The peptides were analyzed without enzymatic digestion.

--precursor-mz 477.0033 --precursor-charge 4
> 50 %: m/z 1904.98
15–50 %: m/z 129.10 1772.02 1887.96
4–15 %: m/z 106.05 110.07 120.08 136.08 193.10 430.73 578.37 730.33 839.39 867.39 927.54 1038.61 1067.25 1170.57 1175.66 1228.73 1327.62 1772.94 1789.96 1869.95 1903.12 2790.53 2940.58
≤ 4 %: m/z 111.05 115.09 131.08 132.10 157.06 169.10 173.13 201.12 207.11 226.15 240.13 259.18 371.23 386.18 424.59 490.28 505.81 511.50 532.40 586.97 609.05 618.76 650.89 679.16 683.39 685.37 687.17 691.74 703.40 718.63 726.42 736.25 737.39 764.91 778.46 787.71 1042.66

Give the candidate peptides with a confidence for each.
DNRMVNHFIAEFKRK, confident

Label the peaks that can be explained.
1904.98 prec | 129.10 y1-H2O | 578.37 y4 | 1038.61 y8 | 1789.96 y14 | 120.08 immonium F | 867.39 b7 | 1772.94 y14-NH3 | 1175.66 y9 | 839.39 a7 | 730.33 b6 | 1327.62 b11 | 110.07 immonium H | 586.97 b14 3+ | 778.46 y6 | 386.18 b3

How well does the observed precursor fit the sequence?
The theoretical value, m/z 477.0033, yields a relative error of +0.1 ppm.